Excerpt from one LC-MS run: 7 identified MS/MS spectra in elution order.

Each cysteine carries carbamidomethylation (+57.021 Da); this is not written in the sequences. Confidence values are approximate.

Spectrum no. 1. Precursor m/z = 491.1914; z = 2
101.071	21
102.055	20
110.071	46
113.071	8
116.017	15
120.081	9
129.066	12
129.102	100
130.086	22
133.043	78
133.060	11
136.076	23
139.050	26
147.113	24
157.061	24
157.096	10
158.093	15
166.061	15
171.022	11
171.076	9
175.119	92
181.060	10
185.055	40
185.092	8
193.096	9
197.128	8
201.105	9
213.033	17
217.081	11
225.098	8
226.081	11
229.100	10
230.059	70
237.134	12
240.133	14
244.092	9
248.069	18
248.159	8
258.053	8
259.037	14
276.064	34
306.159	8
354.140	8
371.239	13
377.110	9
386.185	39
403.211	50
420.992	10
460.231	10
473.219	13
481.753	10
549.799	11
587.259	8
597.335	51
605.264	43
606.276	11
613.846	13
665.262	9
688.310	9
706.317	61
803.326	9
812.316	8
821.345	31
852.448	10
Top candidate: CDTDSPMR [99%]
Interpreted peaks: 175.12 -> y1; 133.04 -> a1; 706.32 -> y6; 403.21 -> y3; 605.26 -> y5; 386.19 -> y3-NH3; 276.06 -> b2; 821.35 -> y7; 248.07 -> a2; 158.09 -> y1-NH3; 473.22 -> y4-NH3; 377.11 -> b3; 688.31 -> y6-H2O; 803.33 -> y7-H2O; 587.26 -> y5-H2O; 258.05 -> b2-H2O; 306.16 -> y2

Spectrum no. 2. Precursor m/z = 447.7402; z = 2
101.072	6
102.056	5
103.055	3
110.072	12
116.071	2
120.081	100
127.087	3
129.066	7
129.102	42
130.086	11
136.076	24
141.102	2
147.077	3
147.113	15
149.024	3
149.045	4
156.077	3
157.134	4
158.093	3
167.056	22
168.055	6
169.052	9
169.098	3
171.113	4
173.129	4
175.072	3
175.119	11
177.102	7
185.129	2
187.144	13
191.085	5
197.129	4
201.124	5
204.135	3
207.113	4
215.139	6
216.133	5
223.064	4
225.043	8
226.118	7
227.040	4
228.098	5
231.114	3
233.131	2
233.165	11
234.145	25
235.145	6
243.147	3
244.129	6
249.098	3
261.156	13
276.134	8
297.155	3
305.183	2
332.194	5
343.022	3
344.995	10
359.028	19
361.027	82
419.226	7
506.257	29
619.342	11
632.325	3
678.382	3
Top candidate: AGFISSANK [90%]
Interpreted peaks: 120.08 -> imm F; 129.10 -> y1-H2O; 506.26 -> y5; 147.11 -> y1; 261.16 -> y2; 130.09 -> y1-NH3; 619.34 -> y6; 276.13 -> b3; 419.23 -> y4; 129.07 -> b2; 244.13 -> y2-NH3; 101.07 -> a2; 332.19 -> y3; 243.15 -> y2-H2O

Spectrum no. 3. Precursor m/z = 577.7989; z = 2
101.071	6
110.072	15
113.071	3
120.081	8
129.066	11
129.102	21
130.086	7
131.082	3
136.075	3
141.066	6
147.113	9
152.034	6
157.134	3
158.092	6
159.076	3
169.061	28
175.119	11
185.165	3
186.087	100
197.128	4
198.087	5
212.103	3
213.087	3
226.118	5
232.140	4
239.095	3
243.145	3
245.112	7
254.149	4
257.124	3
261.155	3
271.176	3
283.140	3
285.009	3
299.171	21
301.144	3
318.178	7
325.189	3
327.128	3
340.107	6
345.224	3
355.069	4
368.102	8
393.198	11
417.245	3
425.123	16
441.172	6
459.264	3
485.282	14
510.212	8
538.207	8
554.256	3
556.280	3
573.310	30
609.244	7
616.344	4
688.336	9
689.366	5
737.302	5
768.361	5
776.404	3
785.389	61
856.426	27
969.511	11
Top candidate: GQIAPDNNIGR [99%]
Interpreted peaks: 186.09 -> b2; 785.39 -> y7; 573.31 -> y5; 169.06 -> b2-NH3; 856.43 -> y8; 299.17 -> b3; 393.20 -> y7++; 969.51 -> y9; 175.12 -> y1; 688.34 -> y6; 158.09 -> a2; 101.07 -> imm Q; 441.17 -> PDNN internal; 768.36 -> y7-NH3; 232.14 -> y2; 554.26 -> PDNNI internal; 327.13 -> PDN internal; 213.09 -> PD internal; 271.18 -> a3; 345.22 -> y3; 459.26 -> y4; 556.28 -> y5-NH3

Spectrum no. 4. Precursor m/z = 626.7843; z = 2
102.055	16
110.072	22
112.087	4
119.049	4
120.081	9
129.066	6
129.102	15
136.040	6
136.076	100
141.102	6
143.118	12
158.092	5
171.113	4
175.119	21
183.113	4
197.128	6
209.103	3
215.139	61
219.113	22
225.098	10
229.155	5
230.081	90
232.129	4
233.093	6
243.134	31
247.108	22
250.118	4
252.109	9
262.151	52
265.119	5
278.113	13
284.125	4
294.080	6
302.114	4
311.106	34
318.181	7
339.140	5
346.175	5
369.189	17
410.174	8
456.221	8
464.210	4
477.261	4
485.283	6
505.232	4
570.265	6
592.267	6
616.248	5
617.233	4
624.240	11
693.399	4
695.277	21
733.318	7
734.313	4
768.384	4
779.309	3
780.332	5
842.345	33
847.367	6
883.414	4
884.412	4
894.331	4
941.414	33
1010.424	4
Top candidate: LEYNYNSHNV [95%]
Interpreted peaks: 136.08 -> imm Y; 215.14 -> a2; 243.13 -> b2; 110.07 -> imm H; 369.19 -> y3; 102.06 -> imm E; 456.22 -> y4; 733.32 -> y6; 570.27 -> y5; 847.37 -> y7; 339.14 -> NSH internal; 780.33 -> b6-NH3; 232.13 -> y2; 1010.42 -> y8

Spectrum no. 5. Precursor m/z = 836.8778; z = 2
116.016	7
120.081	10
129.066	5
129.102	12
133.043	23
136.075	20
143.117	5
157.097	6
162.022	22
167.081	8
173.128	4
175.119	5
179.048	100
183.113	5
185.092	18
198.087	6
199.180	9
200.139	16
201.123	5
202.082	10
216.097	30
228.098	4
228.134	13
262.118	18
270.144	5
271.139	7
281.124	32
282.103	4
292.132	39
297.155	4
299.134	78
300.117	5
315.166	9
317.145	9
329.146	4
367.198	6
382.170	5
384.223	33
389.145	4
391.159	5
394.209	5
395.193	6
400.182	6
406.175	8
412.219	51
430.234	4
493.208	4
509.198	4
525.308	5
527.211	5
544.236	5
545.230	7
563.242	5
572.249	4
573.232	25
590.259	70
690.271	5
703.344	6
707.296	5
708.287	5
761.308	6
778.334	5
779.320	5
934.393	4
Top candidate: TNTTGSYASSLPSNLC [99%]
Interpreted peaks: 179.05 -> y1; 299.13 -> b3-H2O; 590.26 -> y5; 412.22 -> LPSN internal; 292.13 -> y2; 216.10 -> b2; 573.23 -> y5-NH3; 133.04 -> imm C(cam); 136.08 -> imm Y; 185.09 -> PS internal; 200.14 -> NL-CO internal; 228.13 -> NL internal; 202.08 -> SN internal; 315.17 -> SNL internal; 317.15 -> b3; 406.18 -> y3; 167.08 -> PS-H2O internal; 703.34 -> y6; 400.18 -> b4-H2O; 157.10 -> PS-CO internal; 198.09 -> b2-H2O; 201.12 -> SL internal; 183.11 -> SL-H2O internal; 778.33 -> b8-H2O; 707.30 -> b7-H2O; 779.32 -> b8-NH3; 300.12 -> b3-NH3; 708.29 -> b7-NH3; 544.24 -> b6-H2O; 493.21 -> y4; 572.25 -> y5-H2O; 173.13 -> SL-CO internal; 297.16 -> SNL-H2O internal; 389.15 -> y3-NH3

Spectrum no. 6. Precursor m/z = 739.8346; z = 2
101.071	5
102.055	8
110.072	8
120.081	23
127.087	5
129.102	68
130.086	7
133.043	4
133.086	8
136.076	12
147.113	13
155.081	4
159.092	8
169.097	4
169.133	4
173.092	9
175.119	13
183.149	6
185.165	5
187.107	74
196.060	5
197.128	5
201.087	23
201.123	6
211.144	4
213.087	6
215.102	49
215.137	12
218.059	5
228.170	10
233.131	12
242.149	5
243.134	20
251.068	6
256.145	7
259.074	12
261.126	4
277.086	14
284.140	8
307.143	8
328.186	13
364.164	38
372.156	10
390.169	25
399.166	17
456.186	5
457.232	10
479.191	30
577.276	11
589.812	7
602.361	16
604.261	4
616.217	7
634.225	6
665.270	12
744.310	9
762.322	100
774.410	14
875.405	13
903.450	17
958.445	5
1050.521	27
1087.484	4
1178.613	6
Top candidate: DVLEM(ox)IPWDGCK [99%]
Interpreted peaks: 762.32 -> y6; 187.11 -> a2; 129.10 -> y1-H2O; 215.10 -> b2; 364.16 -> y3; 479.19 -> y4; 390.17 -> LEM(ox) internal; 243.13 -> LE internal; 399.17 -> PWD internal; 277.09 -> EM(ox) internal; 147.11 -> y1; 875.41 -> y7; 328.19 -> b3; 259.07 -> EM(ox)-H2O internal; 215.14 -> LE-CO internal; 233.13 -> M(ox)I-CO internal; 665.27 -> y5; 372.16 -> LEM(ox)-H2O internal; 457.23 -> b4; 744.31 -> y6-H2O; 307.14 -> y2; 102.06 -> imm E; 284.14 -> PW internal; 159.09 -> imm W; 130.09 -> y1-NH3; 256.15 -> PW-CO internal; 616.22 -> PWDGC internal; 183.15 -> IP-CO internal; 958.45 -> y8-CH4SO; 218.06 -> GC internal; 456.19 -> PWDG internal; 133.04 -> imm C(cam); 604.26 -> b5; 211.14 -> IP internal; 1087.48 -> y9-CH4SO; 261.13 -> M(ox)I internal

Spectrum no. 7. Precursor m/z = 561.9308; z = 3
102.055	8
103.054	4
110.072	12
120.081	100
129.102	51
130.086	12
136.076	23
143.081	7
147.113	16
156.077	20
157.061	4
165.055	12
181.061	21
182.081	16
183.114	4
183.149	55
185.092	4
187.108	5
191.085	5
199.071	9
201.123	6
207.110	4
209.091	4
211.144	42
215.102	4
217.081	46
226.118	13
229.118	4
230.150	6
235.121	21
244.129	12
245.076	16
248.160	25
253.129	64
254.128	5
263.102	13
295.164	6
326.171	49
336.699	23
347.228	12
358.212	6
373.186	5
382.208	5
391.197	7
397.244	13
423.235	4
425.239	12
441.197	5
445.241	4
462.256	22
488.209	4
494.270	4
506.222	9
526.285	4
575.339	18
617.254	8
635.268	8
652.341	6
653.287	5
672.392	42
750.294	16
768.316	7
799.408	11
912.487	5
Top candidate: DEDKFDFDPLDVTK [99%]
Interpreted peaks: 120.08 -> imm F; 129.10 -> y1-H2O; 326.17 -> DPL internal; 217.08 -> a2; 672.39 -> y6; 248.16 -> y2; 336.70 -> y6++; 462.26 -> y4; 575.34 -> y5; 147.11 -> y1; 750.29 -> b6; 245.08 -> b2; 425.24 -> PLDV internal; 347.23 -> y3; 130.09 -> y1-NH3; 506.22 -> DKFD internal; 102.06 -> imm E; 635.27 -> b5; 617.25 -> b5-H2O; 391.20 -> DKF internal; 230.15 -> y2-H2O; 441.20 -> DPLD internal; 526.29 -> PLDVT internal

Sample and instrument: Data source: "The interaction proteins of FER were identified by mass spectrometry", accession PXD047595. Origin (species): Arabidopsis thaliana. Sample details: genotype: FER-GFP transgenic; treatment: FER-GFP pull-down. Proteins were digested with trypsin. Precursors were fragmented using HCD; instrument: Q Exactive Plus.